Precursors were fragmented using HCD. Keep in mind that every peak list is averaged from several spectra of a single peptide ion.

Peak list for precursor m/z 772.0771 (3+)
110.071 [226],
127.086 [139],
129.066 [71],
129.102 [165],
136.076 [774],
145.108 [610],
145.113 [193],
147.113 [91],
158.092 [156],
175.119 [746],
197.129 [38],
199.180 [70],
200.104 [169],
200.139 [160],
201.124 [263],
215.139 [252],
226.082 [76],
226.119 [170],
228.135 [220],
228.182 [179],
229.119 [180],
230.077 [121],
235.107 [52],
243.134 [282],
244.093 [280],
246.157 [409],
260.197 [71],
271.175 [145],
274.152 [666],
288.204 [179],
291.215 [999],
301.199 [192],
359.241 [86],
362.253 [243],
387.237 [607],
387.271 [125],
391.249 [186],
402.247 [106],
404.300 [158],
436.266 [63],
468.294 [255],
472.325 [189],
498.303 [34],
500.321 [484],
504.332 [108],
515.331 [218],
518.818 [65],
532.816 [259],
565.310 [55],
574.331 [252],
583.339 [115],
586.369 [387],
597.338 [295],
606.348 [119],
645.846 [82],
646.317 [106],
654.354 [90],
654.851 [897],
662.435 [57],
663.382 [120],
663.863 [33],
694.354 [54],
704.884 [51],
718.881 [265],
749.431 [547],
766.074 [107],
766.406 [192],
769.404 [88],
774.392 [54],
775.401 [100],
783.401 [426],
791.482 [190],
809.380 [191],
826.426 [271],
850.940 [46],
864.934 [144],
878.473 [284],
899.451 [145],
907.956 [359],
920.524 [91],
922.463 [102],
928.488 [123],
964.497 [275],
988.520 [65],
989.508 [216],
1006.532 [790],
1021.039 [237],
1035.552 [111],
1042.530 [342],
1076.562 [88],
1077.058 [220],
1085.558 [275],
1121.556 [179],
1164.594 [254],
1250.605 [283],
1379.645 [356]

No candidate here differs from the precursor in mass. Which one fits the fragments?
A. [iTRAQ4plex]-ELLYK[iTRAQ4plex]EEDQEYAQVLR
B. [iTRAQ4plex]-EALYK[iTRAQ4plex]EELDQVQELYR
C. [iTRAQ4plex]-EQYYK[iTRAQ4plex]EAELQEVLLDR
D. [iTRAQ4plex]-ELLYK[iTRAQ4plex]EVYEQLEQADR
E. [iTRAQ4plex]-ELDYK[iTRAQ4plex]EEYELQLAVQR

Candidate A, [iTRAQ4plex]-ELLYK[iTRAQ4plex]EEDQEYAQVLR. Matches (b and y ions) = 25 for A, 3 for B, 4 for C, 14 for D and 9 for E.

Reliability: 99%
Annotation: 175.119 = y1, 288.204 = y2, 387.271 = y3, 515.331 = y4, 586.369 = y5, 749.431 = y6, 878.473 = y7, 1006.532 = y8, 1121.556 = y9, 1250.605 = y10, 1379.645 = y11, 826.426 = y12++, 907.956 = y13++, 1021.039 = y15++, 274.152 = b1, 387.237 = b2, 500.321 = b3, 663.382 = b4, 468.294 = b5++, 532.816 = b6++, 597.338 = b7++, 654.851 = b8++, 718.881 = b9++, 783.401 = b10++, 864.934 = b11++, 158.092 = y1-NH3, 271.175 = y2-NH3, 498.303 = y4-NH3, 988.520 = y8-H2O, 989.508 = y8-NH3, 899.451 = y13-NH3++, 645.846 = b8-H2O++, 774.392 = b10-H2O++, 246.157 = a1, 359.241 = a2, 472.325 = a3, 766.074 = prec-H2O+++, 766.406 = prec-NH3+++, 200.104 = internal AQ, 200.139 = internal QV-CO, 228.135 = internal QV, 235.107 = internal YA, 244.093 = internal DQ, 402.247 = internal K[iTRAQ4plex]E, 436.266 = internal YK[iTRAQ4plex], 565.310 = internal YK[iTRAQ4plex]E, 646.317 = internal K[iTRAQ4plex]EED, 662.435 = internal LLYK[iTRAQ4plex], 694.354 = internal YK[iTRAQ4plex]EE, 136.076 = Imm-Y, 145.108 = tag ion